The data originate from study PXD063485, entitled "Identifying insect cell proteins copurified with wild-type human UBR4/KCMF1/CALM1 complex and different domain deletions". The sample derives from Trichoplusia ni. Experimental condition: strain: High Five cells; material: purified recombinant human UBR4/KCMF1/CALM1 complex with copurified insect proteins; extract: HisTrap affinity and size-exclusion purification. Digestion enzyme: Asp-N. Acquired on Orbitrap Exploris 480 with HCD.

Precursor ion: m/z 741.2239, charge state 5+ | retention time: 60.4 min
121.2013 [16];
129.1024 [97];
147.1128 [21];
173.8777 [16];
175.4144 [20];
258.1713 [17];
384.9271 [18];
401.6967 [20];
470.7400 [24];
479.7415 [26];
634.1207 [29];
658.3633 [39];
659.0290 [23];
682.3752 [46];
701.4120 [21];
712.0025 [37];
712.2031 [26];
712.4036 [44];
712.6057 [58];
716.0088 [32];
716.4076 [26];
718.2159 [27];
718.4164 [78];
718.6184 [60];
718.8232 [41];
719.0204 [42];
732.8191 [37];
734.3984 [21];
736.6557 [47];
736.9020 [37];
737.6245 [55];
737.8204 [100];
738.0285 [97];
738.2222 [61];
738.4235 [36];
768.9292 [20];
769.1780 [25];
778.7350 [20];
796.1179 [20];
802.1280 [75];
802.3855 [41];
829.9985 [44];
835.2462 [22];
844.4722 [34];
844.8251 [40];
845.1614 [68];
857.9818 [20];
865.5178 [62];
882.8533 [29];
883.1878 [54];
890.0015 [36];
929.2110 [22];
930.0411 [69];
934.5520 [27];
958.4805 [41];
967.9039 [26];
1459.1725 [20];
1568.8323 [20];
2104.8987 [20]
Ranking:
* DMRQTVAVGVIKGVNFKEAGGGKVTKAAEKATKGKK | very likely, 90%
Mass error: +1.5 ppm
Backbone bonds with an ion: 10 of 35
Protein match: Elongation factor 1-alpha (LOC113501794, A9XXA7)
Residues: 428-463
Observed mass: 3701.083 Da
Order taken from the database: M2-A7, V10-I11, G13-K17, G20-K35
Identified fragments: 737.8204 is precursor-NH3^5, 129.1024 is y(1)-H2O, 718.4164 is y(35)^5 isotope, 802.1280 is y(24)+++, 930.0411 is y(19)++, 845.1614 is y(25)+++ isotope, 865.5178 is y(18)++, 718.6184 is y(35)^5 2nd isotope, 737.6245 is precursor-H2O^5, 829.9985 is y(17)++, 802.3855 is b(7), 718.8232 is y(35)^5 3rd isotope, 958.4805 is b(9), 844.8251 is y(25)+++, 658.3633 is b(18)+++, 718.2159 is y(35)^5, 934.5520 is y(28)+++, 479.7415 is b(9)++, 470.7400 is b(9)-H2O++, 147.1128 is y(1), 401.6967 is b(7)++